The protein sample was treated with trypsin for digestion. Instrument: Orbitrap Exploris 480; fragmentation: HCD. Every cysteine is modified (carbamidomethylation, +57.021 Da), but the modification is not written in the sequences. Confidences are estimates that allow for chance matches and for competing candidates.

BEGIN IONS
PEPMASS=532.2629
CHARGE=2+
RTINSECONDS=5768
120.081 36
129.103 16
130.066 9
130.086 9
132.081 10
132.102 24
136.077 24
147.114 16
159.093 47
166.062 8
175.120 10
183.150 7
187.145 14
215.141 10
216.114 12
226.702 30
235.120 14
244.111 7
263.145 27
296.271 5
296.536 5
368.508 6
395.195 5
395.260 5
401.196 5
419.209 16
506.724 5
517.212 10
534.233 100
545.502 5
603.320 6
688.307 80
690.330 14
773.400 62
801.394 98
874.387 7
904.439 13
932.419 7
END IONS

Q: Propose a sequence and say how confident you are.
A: RFDDPGLML 0.90

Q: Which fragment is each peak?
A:
- 534.233: b(4)
- 801.394: b(7)
- 688.307: b(6)
- 773.400: a(7)
- 120.081: F immonium
- 263.145: y(2)
- 132.102: y(1)
- 419.209: b(3)
- 904.439: a(8)
- 517.212: b(4)-NH3
- 932.419: b(8)
- 401.196: b(7)²⁺

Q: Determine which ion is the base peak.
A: At m/z 534.233 the ion is b(4), which denotes the first 4 residues (RFDD), charge 1+.

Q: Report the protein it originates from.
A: X-ray repair cross-complementing protein 6 (XRCC6, P12956), residues 339 to 347.

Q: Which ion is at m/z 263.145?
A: m/z 263.145 is identified as y(2), representing the last 2 residues (ML), charge 1+.

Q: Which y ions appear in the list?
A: y1 and y2.